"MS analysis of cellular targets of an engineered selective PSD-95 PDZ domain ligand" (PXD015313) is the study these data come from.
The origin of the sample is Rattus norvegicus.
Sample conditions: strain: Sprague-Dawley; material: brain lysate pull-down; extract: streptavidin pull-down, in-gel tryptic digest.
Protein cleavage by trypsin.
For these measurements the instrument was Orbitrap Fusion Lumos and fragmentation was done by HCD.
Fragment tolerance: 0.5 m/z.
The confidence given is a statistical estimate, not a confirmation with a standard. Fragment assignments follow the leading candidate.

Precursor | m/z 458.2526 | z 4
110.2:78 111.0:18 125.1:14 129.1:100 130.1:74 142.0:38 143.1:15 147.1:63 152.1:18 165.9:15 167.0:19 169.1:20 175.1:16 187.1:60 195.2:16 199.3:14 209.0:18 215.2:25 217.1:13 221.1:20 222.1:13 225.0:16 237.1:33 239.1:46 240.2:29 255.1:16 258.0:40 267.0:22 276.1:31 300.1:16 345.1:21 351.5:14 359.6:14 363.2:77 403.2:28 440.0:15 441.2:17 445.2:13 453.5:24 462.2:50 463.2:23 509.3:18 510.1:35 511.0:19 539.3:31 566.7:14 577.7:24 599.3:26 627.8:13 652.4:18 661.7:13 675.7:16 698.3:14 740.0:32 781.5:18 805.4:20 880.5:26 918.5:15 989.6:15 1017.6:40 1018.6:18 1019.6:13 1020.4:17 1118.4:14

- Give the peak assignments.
  129.1 -> y1-H2O; 110.2 -> imm. H; 363.2 -> y3; 147.1 -> y1; 187.1 -> a2; 462.2 -> y4; 510.1 -> b9++; 740.0 -> y13++; 276.1 -> y2; 599.3 -> y5; 215.2 -> b2; 300.1 -> y5++; 698.3 -> y6; 566.7 -> b10++

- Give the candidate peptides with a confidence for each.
  LTHEVRGPELVHVSEK
Est. probability: 99%